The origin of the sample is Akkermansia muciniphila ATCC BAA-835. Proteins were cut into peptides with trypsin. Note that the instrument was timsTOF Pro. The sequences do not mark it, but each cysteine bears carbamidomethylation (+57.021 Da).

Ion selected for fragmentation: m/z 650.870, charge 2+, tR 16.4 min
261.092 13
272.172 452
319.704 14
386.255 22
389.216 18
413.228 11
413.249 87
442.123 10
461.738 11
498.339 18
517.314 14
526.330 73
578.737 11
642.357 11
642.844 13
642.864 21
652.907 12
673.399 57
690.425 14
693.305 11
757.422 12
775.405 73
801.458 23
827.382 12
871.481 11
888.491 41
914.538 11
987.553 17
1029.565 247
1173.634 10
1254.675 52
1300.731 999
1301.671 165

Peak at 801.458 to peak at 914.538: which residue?
The interval measures 113.080 and matches leucine or isoleucine (L/I), residue mass 113.084.

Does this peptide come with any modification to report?
No, none.

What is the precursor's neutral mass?
Subtract 1.00728 from the m/z and multiply the result by 2: 1299.725 Da.

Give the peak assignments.
272.17 (y_2+), 389.22 (int. LFQ), 413.25 (b_4+), 498.34 (a_5+), 526.33 (b_5+), 642.36 (prec-NH3++), 673.40 (b_6+), 775.41 (y_6+), 801.46 (b_7+), 888.49 (y_7+), 914.54 (b_8+), 987.55 (y_8+), 1029.57 (b_9+), 1300.73 (prec+)

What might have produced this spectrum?
* KGQVLFQIDPR [confident]

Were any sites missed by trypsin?
1 left uncut: after K1.

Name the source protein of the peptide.
Efflux transporter, RND family, MFP subunit (Amuc_2041, B2UP80), residues 91 to 101.

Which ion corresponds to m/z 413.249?
Ion: b_4+. m/z: 413.249. Corresponds to the first 4 residues (KGQV), charge 1+.